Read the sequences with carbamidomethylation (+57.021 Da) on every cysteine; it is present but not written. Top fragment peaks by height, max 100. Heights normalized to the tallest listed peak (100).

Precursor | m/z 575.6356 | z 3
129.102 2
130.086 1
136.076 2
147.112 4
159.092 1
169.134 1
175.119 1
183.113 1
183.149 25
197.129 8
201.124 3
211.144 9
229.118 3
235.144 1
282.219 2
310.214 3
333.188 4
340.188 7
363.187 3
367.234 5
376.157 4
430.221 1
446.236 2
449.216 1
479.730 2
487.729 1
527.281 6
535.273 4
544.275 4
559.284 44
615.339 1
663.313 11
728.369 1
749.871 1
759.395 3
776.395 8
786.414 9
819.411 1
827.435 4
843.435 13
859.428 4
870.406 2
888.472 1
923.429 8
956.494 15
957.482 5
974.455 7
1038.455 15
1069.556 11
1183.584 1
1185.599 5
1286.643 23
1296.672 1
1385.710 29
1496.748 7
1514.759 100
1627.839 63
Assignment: PLEVTNLAGRDPETGR, firm, 99%
Molecular formula: C72H121N23O26; Precursor mass error: -0.2 ppm; Bond coverage: 8 of 15; From protein: 39S ribosomal protein L2, mitochondrial (LOC113503611, A0A7E5WM90); Protein positions: 60-75; Neutral mass: 1723.885 Da; Order not shown by the fragments: N6-D11, P12-E13, T14-G15
Peaks accounted for: 175.12 -> y1 | 183.11 -> internal-VT-H2O | 183.15 -> a2 | 201.12 -> internal-VT | 211.14 -> b2 | 229.12 -> internal-EV | 333.19 -> y3 | 340.19 -> b3 | 527.28 -> y10-H2O++ | 559.28 -> y5 | 870.41 -> y8-NH3 | 1185.60 -> y11 | 1286.64 -> y12 | 1385.71 -> y13 | 1496.75 -> y14-H2O | 1514.76 -> y14 | 1627.84 -> y15

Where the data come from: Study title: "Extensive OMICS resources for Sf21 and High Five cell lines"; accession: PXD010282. Species in the dataset: Spodoptera frugiperda and Trichoplusia ni. The sample: strain: High Five; material: cells; extract: tryptic peptides, high pH reversed-phase prefractionated; method: MaxQuant Andromeda peak list, HCD FTMS. Proteolysis: trypsin. Where isotope peaks gave a fragment's charge, it was converted to its singly charged m/z.